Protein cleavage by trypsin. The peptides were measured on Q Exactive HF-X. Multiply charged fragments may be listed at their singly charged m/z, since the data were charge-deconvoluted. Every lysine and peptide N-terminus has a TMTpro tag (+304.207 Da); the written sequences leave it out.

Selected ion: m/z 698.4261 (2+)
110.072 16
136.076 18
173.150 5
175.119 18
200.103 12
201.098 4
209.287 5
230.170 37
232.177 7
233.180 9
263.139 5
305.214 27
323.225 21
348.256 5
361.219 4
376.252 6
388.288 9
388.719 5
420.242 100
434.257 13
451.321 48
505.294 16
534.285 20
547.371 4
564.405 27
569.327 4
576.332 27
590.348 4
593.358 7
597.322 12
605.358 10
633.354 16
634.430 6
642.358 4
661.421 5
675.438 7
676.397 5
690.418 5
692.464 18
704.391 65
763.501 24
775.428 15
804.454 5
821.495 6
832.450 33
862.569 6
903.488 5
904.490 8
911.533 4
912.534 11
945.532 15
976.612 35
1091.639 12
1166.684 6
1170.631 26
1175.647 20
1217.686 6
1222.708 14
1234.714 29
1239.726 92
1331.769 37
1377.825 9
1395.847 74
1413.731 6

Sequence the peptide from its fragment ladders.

With m/z 698.4261 and charge 2+, the precursor has a neutral mass of 1394.838 Da.

Beginning at water plus a proton (19.018), read the y ions from the C-terminus:
y1 451.321: +432.303 = K(+304.21)
y2 564.405: +113.084 = L/I
y3 692.464: +128.059 = Q
y4 763.501: +71.037 = A
y5 862.569: +99.068 = V
y6 976.612: +114.043 = N
Last y ion to MH+: 419.23 = maybe D, after taking off the terminal +304.21

b-ion ladder, read starting at the N-terminus, from a single proton (1.007):
b1 420.242: +419.235 = maybe D, after taking off the terminal +304.21
b2 534.285: +114.043 = N
b3 633.354: +99.069 = V
b4 704.391: +71.037 = A
b5 832.450: +128.059 = Q
b6 945.532: +113.082 = L/I
Interval from the last b ion to the full peptide (MH+ less H2O): 432.30 = K(+304.21)

Result: [419.235]NVAQLK, incomplete where a mass is shown. Each L may be isoleucine.

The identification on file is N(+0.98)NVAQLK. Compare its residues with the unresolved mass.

(+304.21)-N(+0.98) accounts for the 419.235 gap (calc. 419.234).
The whole peptide comes to 1394.838 Da, against 1394.838 measured.

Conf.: near certain, 99%
Ions assigned:
305.21	cleaved tag
420.24	b1
451.32	y1
534.29	b2
564.41	y2
605.36	a3
633.35	b3
675.44	y3-17
676.40	a4
692.46	y3
704.39	b4
763.50	y4
804.45	a5
832.45	b5
862.57	y5
945.53	b6
976.61	y6
1395.85	precursor